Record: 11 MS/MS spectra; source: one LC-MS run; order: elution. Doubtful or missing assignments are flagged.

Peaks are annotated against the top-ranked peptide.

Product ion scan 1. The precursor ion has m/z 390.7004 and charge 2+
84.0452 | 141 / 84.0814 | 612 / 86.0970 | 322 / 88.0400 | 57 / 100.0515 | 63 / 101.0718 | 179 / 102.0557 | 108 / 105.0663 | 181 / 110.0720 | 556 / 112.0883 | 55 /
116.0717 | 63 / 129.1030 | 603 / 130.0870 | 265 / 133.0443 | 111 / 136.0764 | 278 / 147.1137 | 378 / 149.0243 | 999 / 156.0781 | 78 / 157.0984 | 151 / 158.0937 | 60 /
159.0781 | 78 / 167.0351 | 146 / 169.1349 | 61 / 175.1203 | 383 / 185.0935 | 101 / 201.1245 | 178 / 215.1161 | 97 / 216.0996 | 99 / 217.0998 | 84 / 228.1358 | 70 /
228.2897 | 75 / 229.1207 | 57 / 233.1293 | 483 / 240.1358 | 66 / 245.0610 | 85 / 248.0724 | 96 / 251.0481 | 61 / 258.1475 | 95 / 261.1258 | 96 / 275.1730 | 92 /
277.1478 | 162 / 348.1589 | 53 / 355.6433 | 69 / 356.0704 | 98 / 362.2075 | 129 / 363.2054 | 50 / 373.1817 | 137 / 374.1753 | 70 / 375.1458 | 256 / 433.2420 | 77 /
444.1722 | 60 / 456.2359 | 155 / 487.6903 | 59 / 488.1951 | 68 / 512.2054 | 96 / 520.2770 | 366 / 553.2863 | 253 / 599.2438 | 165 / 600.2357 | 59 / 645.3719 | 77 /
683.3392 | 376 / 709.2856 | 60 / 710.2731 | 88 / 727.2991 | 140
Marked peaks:
147.11: y1
275.17: y2
362.21: y3
433.24: y4
520.28: y5
683.34: y6
261.13: b2
348.16: b3
129.10: y1-H2O
130.09: y1-NH3
258.15: y2-NH3
233.13: a2
84.05: Q-NH3 immonium
84.08: K-NH3 immonium
101.07: Q immonium
136.08: Y immonium
Interpretation: PYSASQK (secure)
Error: +6.2 ppm
Explained intensity: 39%
Specificity: one end was not made by the enzyme

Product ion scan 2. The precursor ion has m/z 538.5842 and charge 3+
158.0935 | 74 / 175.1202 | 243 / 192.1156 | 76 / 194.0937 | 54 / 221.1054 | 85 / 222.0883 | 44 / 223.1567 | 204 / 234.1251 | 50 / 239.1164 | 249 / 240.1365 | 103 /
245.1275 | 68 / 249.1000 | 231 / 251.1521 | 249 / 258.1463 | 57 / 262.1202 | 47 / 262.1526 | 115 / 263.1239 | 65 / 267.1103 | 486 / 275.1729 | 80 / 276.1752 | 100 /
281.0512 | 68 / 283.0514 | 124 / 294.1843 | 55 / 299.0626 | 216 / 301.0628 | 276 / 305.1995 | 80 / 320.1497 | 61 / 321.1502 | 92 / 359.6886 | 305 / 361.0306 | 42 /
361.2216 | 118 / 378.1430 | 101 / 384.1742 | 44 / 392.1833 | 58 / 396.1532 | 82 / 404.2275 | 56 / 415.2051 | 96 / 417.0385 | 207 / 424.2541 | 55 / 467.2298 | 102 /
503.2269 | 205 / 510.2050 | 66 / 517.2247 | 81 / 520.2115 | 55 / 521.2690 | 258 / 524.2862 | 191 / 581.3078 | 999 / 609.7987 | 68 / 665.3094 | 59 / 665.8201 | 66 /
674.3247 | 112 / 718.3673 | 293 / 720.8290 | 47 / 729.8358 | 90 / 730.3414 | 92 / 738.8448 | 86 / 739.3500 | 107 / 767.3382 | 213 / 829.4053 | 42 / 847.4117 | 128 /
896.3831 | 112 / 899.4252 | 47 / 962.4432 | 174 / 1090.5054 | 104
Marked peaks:
175.12: y1
262.15: y2
361.22: y3
524.29: y4
581.31: y5
718.37: y6
359.69: y6 2+
847.41: y7
962.44: y8
1090.51: y9
609.80: y10 2+
674.32: y11 2+
738.84: y12 2+
267.11: b2
396.15: b3
767.34: b6
384.17: b6 2+
896.38: b7
517.22: b8 2+
158.09: y1-NH3
245.13: y2-NH3
829.41: y7-H2O
415.21: y7-H2O 2+
729.84: y12-H2O 2+
249.10: b2-H2O
378.14: b3-H2O
239.12: a2
240.14: int(EK-H2O)
258.15: int(EK)
730.34: y12-H2O 2+ isotope
739.35: y12 2+ isotope
Interpretation: HEEKQDQ[Deamidated]HGYVSR (secure)
Error: +4.8 ppm
Explained intensity: 61%

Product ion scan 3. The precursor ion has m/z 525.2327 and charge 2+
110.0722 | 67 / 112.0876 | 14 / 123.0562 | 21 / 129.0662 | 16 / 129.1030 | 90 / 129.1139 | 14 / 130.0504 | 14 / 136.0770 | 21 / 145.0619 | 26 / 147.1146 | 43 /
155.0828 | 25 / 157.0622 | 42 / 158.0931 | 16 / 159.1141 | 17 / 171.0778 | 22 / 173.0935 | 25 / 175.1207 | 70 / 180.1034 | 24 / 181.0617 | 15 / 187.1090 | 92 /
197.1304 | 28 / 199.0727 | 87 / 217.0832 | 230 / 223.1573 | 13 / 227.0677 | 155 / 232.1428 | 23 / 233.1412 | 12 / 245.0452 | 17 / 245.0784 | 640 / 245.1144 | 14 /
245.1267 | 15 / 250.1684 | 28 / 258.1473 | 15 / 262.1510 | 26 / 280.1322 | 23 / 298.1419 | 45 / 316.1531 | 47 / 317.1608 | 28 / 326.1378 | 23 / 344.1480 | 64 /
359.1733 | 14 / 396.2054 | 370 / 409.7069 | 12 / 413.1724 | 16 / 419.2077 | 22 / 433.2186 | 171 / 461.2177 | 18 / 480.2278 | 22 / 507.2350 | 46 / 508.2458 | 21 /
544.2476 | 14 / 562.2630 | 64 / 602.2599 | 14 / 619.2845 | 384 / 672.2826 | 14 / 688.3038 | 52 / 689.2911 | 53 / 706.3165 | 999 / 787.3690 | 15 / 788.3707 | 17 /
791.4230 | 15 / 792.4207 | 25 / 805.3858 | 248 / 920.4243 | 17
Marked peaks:
175.12: y1
262.15: y2
433.22: y4
562.26: y5
619.28: y6
706.32: y7
805.39: y8
130.05: b1
245.08: b2
344.15: b3
158.09: y1-NH3
245.13: y2-NH3
359.17: y3-NH3
544.25: y5-H2O
602.26: y6-NH3
688.30: y7-H2O
689.29: y7-NH3
787.37: y8-H2O
227.07: b2-H2O
326.14: b3-H2O
413.17: b4-H2O
217.08: a2
316.15: a3
145.06: int(SG)
159.11: int(VS-CO)
187.11: int(VS)
112.09: R-NH3 immonium
129.11: R immonium
Interpretation: [Acetyl]-SDVSGEGNSR (probable)
Error: +8.3 ppm
Explained intensity: 72%

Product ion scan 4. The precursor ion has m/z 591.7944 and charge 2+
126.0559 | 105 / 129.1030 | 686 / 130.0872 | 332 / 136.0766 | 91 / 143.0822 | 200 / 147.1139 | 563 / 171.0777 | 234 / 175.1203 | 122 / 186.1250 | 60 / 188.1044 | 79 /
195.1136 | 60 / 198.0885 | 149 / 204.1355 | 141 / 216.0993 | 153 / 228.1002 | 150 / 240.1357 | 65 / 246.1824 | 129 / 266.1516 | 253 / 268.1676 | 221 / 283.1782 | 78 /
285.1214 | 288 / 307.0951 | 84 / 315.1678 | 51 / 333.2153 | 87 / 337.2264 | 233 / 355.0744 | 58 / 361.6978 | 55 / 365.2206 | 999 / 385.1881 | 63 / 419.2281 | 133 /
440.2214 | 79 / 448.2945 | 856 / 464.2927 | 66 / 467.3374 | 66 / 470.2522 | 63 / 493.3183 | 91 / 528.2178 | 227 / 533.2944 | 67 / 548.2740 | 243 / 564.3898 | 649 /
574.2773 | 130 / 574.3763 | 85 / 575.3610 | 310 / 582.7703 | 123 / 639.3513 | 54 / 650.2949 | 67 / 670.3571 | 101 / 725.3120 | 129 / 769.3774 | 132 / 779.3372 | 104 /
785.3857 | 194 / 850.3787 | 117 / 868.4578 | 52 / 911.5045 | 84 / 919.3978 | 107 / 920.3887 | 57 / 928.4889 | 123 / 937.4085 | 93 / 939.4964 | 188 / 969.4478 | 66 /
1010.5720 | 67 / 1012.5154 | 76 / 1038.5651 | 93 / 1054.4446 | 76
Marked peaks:
147.11: y1
246.18: y2
333.22: y3
533.29: y5
670.36: y6
785.39: y7
1012.52: y10
171.08: b2
228.10: b3
285.12: b4
650.29: b7
779.34: b8
850.38: b9
937.41: b10
129.10: y1-H2O
130.09: y1-NH3
919.40: b10-H2O
143.08: a2
Interpretation: [Delta:H(2)C(2)]-SGGGIDHEASVK (favoured)

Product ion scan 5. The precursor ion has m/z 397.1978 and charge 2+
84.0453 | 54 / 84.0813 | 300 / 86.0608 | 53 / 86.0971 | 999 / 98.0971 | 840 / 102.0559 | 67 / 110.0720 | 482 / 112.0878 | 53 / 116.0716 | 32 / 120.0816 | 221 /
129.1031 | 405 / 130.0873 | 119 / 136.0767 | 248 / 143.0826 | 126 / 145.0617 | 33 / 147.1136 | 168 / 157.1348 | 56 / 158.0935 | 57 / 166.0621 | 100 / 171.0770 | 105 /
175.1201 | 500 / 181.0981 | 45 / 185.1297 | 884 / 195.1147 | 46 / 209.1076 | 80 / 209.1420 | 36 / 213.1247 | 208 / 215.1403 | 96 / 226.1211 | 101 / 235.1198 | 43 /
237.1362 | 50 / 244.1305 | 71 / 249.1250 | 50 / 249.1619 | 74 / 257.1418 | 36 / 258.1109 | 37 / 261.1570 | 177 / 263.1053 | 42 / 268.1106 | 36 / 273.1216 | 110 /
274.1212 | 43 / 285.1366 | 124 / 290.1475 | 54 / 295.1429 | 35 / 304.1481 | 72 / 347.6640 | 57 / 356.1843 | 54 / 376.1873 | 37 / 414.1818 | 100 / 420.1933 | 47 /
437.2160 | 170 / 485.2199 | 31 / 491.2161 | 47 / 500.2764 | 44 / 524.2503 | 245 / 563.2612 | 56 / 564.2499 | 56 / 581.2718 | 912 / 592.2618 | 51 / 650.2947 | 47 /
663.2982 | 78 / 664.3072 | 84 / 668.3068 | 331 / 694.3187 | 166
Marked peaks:
175.12: y1
290.15: y2
437.22: y3
524.25: y4
581.27: y5
668.31: y6
213.12: b2
158.09: y1-NH3
273.12: y2-NH3
420.19: y3-NH3
563.26: y5-H2O
564.25: y5-NH3
650.29: y6-H2O
195.11: b2-H2O
98.10: a1
185.13: a2
145.06: int(SG)
263.11: int(FD)
112.09: R-NH3 immonium
120.08: F immonium
Interpretation: [Delta:H(2)C(2)]-VSGSFDR (favoured)

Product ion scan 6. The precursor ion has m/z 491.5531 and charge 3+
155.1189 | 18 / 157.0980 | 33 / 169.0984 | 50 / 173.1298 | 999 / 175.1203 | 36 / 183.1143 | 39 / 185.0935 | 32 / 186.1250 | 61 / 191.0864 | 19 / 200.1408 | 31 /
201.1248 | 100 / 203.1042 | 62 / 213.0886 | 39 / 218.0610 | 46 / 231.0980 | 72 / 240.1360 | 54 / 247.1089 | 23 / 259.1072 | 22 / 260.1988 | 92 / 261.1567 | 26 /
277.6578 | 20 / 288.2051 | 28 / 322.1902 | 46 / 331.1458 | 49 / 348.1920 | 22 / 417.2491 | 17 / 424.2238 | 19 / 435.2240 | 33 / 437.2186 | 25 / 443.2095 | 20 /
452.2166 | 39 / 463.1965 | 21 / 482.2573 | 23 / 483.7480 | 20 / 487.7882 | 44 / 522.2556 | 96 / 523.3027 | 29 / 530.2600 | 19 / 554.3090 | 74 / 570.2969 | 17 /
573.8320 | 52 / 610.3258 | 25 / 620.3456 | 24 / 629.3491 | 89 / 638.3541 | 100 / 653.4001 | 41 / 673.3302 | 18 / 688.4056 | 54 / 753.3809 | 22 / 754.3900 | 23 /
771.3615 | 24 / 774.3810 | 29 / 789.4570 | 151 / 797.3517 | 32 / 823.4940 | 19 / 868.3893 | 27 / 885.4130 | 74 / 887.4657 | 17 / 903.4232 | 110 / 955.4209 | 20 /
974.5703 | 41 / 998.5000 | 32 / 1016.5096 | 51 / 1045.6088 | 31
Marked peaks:
261.16: y2
348.19: y3
435.22: y4
522.26: y5
797.35: y8
868.39: y9
955.42: y10
157.10: b2
240.14: b3-H2O
Interpretation: GVTEMSAGSMSSSNK (probable)
Error: +6.2 ppm
Explained intensity: 9%
Specificity: one end was not made by the enzyme

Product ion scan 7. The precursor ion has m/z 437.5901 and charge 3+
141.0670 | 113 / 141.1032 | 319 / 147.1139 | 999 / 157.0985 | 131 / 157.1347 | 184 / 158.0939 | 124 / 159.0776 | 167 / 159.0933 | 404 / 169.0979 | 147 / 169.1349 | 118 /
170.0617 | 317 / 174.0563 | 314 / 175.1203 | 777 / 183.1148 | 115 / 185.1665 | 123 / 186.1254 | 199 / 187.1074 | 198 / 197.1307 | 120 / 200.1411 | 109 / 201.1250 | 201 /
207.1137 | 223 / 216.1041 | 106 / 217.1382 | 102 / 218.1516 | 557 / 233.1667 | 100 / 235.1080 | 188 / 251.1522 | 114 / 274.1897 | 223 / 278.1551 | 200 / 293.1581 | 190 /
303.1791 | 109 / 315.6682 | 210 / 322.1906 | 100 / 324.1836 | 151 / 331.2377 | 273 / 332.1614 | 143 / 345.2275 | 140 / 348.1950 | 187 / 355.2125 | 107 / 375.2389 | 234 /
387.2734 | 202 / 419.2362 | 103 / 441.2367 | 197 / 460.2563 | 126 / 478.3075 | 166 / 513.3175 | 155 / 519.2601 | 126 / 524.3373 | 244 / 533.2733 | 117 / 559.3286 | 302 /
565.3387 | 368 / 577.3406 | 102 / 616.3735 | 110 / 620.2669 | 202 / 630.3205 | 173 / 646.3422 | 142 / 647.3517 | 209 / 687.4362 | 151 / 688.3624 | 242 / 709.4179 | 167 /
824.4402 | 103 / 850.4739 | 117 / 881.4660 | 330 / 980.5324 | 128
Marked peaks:
147.11: y1
218.15: y2
331.24: y3
478.31: y4
565.34: y5
850.47: y8
647.35: b5
324.18: b5 2+
980.53: b8
200.14: y2-H2O
201.13: y2-NH3
158.09: b2-H2O 2+
630.32: b5-NH3
315.67: b5-NH3 2+
348.20: int(SFL)
Interpretation: K[Carbamidomethyl]FKADVSFLAK (uncertain) or [Carbamidomethyl]-KFKADVSFLAK (outside chance)
The peaks do not settle the modification site.

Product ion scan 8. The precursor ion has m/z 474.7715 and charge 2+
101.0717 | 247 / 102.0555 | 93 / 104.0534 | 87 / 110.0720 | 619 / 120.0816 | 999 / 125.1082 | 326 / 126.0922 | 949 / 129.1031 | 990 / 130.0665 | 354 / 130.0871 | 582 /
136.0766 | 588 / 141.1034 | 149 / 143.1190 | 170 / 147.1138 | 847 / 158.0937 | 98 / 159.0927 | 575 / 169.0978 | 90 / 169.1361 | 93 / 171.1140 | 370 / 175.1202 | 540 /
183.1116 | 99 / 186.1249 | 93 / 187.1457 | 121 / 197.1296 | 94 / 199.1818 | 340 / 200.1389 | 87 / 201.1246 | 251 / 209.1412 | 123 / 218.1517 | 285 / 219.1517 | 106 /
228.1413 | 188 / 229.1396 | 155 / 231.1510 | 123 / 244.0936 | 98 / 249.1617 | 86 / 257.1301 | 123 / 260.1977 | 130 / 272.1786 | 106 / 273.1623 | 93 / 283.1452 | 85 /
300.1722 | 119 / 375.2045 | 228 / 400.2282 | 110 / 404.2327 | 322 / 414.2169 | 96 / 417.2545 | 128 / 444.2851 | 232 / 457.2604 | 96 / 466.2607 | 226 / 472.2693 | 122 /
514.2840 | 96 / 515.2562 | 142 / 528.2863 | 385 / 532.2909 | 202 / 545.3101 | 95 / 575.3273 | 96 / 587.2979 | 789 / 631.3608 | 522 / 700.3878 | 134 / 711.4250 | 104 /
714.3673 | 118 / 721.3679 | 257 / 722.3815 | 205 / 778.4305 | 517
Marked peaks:
147.11: y1
218.15: y2
404.23: y3
532.29: y4
631.36: y5
778.43: y6
171.11: b1
417.25: b3
545.31: b4
273.16: b4 2+
129.10: y1-H2O
130.09: y1-NH3
200.14: y2-H2O
201.12: y2-NH3
514.28: y4-H2O
300.17: b2-H2O
400.23: b3-NH3
528.29: b4-NH3
714.37: b5-NH3
143.12: a1
466.26: precursor-NH3 2+
375.20: int(FVQ)
414.22: int(VQW)
101.07: Q immonium
120.08: F immonium
159.09: W immonium
Interpretation: [Acetyl]-KFVQWAK (probable)
Error: +5.9 ppm
Explained intensity: 51%

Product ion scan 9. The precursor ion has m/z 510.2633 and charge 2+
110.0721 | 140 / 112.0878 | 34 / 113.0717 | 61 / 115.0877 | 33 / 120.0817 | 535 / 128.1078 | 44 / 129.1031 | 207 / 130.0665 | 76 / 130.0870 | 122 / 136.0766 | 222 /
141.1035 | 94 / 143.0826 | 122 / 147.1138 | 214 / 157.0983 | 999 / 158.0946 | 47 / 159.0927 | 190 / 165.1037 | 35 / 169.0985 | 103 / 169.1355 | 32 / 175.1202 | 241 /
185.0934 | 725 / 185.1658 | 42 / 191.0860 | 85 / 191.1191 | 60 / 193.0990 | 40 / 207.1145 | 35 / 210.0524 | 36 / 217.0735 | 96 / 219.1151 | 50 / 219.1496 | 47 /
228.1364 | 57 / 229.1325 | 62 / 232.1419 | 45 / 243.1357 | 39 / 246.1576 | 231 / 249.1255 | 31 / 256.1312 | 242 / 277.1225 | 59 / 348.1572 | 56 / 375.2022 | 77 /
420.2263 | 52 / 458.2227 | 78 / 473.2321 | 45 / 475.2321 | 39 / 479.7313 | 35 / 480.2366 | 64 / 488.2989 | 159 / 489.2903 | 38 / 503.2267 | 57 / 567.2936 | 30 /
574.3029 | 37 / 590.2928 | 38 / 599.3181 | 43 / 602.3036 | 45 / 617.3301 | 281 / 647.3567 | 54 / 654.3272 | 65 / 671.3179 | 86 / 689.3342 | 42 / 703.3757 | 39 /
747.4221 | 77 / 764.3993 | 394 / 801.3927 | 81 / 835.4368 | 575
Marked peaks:
175.12: y1
246.16: y2
375.20: y3
617.33: y5
764.40: y6
835.44: y7
185.09: b2
256.13: b3
158.09: y1-NH3
229.13: y2-NH3
599.32: y5-H2O
157.10: a2
228.14: a3
115.09: int(AA-CO)
143.08: int(AA)
191.12: int(AF-CO)
219.12: int(AF)
243.14: int(EL)
249.13: int(FE-CO)
277.12: int(FE)
348.16: int(AFE)
112.09: R-NH3 immonium
120.08: F immonium
Interpretation: [Delta:H(2)C(2)]-SAAFELEAR (favoured)

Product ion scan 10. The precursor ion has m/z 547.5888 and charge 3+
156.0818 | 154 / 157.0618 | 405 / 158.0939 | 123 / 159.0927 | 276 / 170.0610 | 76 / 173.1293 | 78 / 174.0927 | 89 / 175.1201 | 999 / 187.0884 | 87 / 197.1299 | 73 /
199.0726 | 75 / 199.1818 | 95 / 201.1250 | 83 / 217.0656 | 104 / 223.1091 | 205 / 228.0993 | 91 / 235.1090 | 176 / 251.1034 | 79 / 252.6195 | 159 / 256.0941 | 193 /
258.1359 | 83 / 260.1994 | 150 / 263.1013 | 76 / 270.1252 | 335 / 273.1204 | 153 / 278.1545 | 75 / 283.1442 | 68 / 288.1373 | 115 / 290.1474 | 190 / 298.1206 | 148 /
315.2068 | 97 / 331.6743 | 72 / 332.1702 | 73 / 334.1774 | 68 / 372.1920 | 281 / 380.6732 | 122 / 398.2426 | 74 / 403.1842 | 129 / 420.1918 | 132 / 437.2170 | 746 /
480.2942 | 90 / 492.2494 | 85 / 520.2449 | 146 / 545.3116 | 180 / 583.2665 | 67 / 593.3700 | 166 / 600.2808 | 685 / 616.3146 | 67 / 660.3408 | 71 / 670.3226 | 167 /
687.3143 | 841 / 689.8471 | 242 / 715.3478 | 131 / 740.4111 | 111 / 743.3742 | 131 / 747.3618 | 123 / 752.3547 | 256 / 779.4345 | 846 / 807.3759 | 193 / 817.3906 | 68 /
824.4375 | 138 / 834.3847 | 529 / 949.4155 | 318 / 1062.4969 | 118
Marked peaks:
175.12: y1
290.15: y2
437.22: y3
600.28: y4
687.31: y5
834.38: y6
949.42: y7
1062.50: y8
807.38: b6
158.09: y1-NH3
273.12: y2-NH3
420.19: y3-NH3
Interpretation: MDFK[Carbamidomethyl]IDFSYFDR (outside chance) or [Carbamidomethyl]-MDFKIDFSYFDR (outside chance) or MD[Carbamidomethyl]FKIDFSYFDR (outside chance)
The peaks do not settle the modification site.

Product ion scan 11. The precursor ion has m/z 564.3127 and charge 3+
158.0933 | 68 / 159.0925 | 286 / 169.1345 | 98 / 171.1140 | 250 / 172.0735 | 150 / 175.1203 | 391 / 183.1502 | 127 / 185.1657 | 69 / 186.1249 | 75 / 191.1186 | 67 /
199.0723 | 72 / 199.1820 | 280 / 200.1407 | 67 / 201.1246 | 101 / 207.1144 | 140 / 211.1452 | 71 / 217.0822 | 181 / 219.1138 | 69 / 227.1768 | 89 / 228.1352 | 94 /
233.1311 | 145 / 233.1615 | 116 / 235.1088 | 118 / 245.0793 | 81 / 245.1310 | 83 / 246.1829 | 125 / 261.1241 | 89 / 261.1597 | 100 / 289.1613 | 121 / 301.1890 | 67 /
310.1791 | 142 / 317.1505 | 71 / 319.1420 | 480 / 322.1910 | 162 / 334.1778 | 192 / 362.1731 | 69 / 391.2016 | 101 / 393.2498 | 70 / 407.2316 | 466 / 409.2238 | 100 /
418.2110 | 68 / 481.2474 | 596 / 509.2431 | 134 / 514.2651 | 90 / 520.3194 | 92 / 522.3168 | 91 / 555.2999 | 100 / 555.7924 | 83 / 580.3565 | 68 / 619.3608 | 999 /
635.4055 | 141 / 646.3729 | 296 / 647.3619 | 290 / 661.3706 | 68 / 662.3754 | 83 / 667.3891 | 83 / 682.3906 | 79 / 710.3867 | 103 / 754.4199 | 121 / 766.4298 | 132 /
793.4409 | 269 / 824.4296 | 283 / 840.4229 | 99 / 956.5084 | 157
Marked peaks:
310.18: y2
407.23: y3
520.32: y4
667.39: y5
754.42: y6
245.08: b2
514.27: b4
710.39: b6
824.43: b7
217.08: a2
682.39: a6
Interpretation: DELRPVNLSFLPYK (secure)
Error: +4.3 ppm
Explained intensity: 17%
Specificity: one end was not made by the enzyme

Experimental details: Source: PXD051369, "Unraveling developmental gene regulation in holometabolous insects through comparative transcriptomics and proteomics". Species sampled: Bombyx mori. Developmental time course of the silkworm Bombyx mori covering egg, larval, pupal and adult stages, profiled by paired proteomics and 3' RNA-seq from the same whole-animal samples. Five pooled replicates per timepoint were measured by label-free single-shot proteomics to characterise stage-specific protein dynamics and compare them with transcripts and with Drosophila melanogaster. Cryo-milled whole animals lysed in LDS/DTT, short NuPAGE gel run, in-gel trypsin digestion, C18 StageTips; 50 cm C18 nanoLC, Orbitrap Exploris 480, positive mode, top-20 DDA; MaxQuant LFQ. Sample conditions: material: whole animal; time: egg, freshly laid (white); stage: egg. Peptides were generated by digestion with trypsin. Measured on Orbitrap Exploris 480 (HCD).